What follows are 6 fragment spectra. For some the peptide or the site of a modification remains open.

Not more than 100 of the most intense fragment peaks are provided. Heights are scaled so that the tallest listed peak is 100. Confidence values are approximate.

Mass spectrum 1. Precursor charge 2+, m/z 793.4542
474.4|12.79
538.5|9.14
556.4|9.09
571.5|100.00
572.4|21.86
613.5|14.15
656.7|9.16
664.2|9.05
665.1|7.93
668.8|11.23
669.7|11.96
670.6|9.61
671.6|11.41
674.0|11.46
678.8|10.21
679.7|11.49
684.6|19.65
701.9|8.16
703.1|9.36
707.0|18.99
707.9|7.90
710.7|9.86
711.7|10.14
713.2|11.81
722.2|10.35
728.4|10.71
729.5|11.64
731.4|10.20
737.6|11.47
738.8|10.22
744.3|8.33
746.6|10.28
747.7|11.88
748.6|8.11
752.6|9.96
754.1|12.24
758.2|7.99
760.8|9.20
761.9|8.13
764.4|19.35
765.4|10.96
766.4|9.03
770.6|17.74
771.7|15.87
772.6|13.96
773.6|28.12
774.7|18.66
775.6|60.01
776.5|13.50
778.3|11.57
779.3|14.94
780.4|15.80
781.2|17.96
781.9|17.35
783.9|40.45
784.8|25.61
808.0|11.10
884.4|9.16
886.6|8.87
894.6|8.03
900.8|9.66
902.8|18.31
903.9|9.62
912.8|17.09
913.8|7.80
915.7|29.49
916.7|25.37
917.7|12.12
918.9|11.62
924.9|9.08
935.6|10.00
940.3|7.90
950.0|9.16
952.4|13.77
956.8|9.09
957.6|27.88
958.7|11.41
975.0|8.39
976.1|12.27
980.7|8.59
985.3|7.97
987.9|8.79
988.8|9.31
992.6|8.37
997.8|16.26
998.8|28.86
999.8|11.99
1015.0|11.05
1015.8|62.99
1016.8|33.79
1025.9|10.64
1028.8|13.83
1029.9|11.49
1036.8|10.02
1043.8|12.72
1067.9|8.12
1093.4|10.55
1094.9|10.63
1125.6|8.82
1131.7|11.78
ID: FVNLSLLDIPPTTR [0.50]
Fragment annotation: y_5 571.5, b_9 1015.8, b_9 13C 1016.8, y_5 13C 572.4, y_6 684.6, b_7-NH3 770.6, y_8 912.8, b_9-H2O 997.8, y_8 13C 913.8

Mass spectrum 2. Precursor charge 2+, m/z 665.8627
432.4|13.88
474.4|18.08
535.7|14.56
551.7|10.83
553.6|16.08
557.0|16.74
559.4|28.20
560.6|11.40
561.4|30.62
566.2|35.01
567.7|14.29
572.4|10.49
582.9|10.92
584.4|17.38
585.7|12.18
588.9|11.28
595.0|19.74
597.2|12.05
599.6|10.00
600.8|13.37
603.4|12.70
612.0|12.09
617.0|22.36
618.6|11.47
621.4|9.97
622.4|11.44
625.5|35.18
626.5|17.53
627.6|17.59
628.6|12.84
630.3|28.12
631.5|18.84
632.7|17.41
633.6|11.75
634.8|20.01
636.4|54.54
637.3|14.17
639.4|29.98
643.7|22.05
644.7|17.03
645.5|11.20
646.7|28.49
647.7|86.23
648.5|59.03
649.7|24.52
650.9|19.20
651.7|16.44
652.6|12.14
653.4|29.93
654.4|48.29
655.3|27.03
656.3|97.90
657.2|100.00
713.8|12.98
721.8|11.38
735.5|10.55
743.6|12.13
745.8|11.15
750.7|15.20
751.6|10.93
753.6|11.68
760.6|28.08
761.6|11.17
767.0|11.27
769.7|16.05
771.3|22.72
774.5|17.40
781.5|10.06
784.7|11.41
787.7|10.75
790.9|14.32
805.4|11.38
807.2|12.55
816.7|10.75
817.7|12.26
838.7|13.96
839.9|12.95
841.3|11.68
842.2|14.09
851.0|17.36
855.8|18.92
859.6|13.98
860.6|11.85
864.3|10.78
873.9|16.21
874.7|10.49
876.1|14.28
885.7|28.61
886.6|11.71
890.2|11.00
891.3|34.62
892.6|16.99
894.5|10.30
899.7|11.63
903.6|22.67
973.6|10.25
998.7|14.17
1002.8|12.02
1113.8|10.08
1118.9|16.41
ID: SIQELVTQVDAK [0.50]
Fragment annotation: precursor-H2O++ 657.2, y_10++ 566.2, b_9 998.7, y_4 432.4

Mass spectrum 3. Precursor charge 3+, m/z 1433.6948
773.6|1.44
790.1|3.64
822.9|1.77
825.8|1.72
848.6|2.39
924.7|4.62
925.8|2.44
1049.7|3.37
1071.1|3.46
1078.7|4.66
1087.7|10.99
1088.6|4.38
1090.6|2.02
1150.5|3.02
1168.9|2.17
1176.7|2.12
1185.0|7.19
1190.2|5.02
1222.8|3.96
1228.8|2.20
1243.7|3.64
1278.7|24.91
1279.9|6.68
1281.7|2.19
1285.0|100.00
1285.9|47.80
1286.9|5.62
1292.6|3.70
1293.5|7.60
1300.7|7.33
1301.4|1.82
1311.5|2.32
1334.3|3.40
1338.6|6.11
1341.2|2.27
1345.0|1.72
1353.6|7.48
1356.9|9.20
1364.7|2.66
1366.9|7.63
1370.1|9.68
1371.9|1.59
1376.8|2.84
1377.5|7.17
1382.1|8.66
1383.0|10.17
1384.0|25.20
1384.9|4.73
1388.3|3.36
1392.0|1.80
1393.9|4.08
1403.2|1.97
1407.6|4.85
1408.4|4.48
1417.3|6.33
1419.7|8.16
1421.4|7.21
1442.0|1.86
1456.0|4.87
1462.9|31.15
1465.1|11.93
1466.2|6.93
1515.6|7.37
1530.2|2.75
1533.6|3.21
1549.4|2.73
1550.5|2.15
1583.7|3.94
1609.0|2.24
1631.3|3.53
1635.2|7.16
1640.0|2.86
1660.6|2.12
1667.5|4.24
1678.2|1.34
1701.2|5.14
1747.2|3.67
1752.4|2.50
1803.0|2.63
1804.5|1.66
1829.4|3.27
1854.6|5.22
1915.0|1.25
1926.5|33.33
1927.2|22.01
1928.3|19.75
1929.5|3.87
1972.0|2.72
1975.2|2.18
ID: not identified

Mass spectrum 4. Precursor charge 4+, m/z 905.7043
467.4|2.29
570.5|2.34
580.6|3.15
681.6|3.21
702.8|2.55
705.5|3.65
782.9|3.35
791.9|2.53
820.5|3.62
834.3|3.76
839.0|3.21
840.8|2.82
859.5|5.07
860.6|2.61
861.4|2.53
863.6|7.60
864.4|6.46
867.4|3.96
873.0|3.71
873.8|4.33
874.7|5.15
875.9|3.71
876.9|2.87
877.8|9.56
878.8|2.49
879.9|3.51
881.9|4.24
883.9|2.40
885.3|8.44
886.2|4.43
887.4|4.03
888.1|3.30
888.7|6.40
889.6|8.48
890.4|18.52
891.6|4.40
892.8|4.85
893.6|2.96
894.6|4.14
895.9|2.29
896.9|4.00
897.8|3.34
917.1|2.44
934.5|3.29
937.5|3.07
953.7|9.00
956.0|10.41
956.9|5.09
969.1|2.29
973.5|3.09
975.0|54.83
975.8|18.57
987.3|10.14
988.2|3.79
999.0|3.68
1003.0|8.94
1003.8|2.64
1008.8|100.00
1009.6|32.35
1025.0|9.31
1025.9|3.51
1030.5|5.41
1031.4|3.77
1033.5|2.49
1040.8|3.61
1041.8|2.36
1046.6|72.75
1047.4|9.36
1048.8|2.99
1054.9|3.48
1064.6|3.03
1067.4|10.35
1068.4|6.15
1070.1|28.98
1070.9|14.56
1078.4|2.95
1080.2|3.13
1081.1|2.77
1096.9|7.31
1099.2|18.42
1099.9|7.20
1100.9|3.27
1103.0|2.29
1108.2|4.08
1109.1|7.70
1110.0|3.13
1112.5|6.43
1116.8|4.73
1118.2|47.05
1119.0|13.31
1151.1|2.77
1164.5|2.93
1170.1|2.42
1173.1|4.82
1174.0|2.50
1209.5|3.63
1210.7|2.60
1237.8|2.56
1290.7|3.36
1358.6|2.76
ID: IGVGSAITGGDLYAIVHENSLM[+15.9949]EHHIALPADAM[+15.9949]GK [0.45]
Fragment annotation: b_22-H2O++ 1099.2, y_19++ 1067.4, b_18++ 877.8, y_9 889.6

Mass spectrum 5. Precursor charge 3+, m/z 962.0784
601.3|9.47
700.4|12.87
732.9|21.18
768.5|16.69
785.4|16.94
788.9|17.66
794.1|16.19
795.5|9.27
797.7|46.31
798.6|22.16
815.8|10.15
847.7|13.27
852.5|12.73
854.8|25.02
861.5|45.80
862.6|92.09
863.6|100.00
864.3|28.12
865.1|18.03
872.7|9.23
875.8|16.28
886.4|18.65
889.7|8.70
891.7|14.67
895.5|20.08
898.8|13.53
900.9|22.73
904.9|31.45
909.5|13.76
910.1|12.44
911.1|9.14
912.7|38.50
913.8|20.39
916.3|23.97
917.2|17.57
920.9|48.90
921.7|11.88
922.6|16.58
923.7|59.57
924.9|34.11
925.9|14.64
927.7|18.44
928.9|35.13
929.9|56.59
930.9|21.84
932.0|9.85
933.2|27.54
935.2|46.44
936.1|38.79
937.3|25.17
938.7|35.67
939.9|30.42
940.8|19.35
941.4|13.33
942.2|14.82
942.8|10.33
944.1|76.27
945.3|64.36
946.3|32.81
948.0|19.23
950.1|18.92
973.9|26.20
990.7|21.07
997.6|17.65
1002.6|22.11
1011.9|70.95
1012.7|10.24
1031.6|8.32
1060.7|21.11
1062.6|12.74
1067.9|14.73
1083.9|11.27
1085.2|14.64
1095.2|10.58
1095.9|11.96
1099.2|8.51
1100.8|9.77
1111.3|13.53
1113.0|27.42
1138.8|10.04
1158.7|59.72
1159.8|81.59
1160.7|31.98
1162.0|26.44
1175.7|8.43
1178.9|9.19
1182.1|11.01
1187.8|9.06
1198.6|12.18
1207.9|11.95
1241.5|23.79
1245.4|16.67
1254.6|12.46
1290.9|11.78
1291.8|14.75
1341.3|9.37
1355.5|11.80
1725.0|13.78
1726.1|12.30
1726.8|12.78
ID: none found

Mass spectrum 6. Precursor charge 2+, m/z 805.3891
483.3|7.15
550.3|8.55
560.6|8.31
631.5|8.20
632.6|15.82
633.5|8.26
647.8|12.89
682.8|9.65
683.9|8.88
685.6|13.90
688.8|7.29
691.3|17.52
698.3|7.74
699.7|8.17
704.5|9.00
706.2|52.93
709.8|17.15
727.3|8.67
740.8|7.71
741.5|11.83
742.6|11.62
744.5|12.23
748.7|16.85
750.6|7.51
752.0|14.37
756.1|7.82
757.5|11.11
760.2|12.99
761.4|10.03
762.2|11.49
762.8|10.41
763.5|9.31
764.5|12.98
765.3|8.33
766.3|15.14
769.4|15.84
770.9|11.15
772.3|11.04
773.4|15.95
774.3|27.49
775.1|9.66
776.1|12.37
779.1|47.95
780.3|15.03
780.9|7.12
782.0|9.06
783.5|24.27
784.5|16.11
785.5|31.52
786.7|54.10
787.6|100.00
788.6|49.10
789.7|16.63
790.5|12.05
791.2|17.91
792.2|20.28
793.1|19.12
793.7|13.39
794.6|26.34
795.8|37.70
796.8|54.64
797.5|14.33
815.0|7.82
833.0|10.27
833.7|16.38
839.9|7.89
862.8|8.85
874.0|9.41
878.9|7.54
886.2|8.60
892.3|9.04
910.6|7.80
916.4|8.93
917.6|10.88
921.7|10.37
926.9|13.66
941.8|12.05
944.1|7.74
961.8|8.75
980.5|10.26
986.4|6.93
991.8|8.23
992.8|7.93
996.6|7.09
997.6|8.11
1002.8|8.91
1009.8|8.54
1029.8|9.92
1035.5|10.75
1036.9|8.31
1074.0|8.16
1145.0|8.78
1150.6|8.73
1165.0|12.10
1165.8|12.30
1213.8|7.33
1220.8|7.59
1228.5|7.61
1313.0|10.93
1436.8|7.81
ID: unassigned

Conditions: Organism(s): Selaginella moellendorffii. The sample was digested using trypsin. Spectra from Orbitrap Fusion Lumos. Fragments were measured at unit resolution, so match them within 0.5 m/z.